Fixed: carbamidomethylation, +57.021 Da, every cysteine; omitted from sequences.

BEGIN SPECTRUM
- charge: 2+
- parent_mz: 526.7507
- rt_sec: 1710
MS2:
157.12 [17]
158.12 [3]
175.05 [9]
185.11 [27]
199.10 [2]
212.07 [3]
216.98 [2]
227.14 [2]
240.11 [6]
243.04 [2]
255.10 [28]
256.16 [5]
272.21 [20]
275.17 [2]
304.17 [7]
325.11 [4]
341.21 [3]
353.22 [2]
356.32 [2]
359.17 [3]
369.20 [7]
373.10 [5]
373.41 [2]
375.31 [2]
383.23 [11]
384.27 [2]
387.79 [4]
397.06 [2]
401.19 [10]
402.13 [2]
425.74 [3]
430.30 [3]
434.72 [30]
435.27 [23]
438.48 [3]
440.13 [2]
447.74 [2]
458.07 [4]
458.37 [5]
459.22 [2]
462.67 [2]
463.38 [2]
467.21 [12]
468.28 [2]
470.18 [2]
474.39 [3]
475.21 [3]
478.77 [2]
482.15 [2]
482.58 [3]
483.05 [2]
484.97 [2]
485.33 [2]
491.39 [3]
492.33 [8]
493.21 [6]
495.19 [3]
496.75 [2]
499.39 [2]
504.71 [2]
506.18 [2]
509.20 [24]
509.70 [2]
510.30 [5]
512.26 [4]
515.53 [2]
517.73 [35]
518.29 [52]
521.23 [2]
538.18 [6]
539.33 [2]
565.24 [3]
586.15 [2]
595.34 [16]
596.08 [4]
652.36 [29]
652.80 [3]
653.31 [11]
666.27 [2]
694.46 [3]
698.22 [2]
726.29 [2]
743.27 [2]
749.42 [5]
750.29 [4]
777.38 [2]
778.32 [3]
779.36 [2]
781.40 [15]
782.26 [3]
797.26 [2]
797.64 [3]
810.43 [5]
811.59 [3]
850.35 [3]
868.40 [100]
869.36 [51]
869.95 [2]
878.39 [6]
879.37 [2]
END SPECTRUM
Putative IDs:
  AISEGQYER (0.99)
Calculated monoisotopic mass: 1051.4934 Da | Precursor error: -6.3 ppm | Cleavages seen: 7 of 8 | Protein: Enhancer of mRNA-decapping protein 4 C-terminal domain-containing protein (AB1Y20_009062, A0AB34K0B9) | Position in protein: 965-973 | Organism: Prymnesium parvum | Order not shown by the fragments: A1-I2
Fragment matches: 157.12 [a2 or y1-H2O], 175.05 [y1], 185.11 [b2], 255.10 [b3-NH3], 272.21 [b3], 304.17 [y2], 383.23 [b4-H2O], 384.27 [b4-H2O isotope], 401.19 [b4], 402.13 [b4 isotope], 434.72 [y7++], 467.21 [y3], 468.28 [y3 isotope], 517.73 [precursor-H2O++], 595.34 [y4], 652.36 [y5], 749.42 [b7], 781.40 [y6], 782.26 [y6 isotope], 868.40 [y7], 869.36 [y7 isotope], 878.39 [b8], 879.37 [b8 isotope]

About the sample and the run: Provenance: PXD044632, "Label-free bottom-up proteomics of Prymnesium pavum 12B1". Sample organism: Prymnesium parvum. Conditions of this sample: strain: 12B1; material: lyophilized cell pellet; extract: tryptic peptides (urea/SDS lysate). Peptides were produced with trypsin as the protease. Fragmentation: CID; instrument: Orbitrap Fusion. Expect fragment mass errors of up to 0.5 m/z.